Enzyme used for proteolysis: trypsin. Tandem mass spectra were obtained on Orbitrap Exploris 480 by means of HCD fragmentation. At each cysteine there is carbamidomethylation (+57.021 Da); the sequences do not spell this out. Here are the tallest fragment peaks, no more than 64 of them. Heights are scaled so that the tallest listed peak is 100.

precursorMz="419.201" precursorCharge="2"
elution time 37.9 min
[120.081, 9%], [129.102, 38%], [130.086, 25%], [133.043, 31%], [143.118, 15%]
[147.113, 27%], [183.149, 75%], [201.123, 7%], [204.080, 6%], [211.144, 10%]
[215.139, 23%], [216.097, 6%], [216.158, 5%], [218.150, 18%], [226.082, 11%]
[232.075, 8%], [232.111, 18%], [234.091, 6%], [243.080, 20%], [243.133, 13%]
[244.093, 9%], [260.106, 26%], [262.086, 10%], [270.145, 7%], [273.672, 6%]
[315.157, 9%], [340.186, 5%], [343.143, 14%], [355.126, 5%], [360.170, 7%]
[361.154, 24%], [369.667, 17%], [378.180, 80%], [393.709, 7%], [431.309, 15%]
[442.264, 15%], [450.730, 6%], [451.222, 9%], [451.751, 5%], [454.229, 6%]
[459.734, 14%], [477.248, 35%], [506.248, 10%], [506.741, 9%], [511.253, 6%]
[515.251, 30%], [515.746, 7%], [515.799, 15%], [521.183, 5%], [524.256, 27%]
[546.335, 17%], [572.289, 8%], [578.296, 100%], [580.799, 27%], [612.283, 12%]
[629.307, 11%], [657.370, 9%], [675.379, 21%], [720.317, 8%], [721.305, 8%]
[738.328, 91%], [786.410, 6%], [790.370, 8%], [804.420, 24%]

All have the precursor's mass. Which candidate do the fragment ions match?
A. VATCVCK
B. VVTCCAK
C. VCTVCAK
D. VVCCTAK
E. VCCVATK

C; VCTVCAK.

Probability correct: 99%
Ion assignments:
m/z 129.102: y1-H2O
m/z 130.086: y1-NH3
m/z 133.043: imm(C(cam))
m/z 147.113: y1
m/z 201.123: y2-NH3
m/z 204.080: CA-CO internal
m/z 218.150: y2
m/z 232.075: CA internal
m/z 232.111: a2
m/z 234.091: CT-CO internal
m/z 260.106: b2
m/z 262.086: CT internal
m/z 343.143: b3-H2O
m/z 360.170: y3-H2O
m/z 361.154: b3
m/z 369.667: y6^2+
m/z 378.180: y3
m/z 477.248: y4
m/z 521.183: CTVC internal
m/z 578.296: y5
m/z 720.317: y6-H2O
m/z 721.305: y6-NH3
m/z 738.328: y6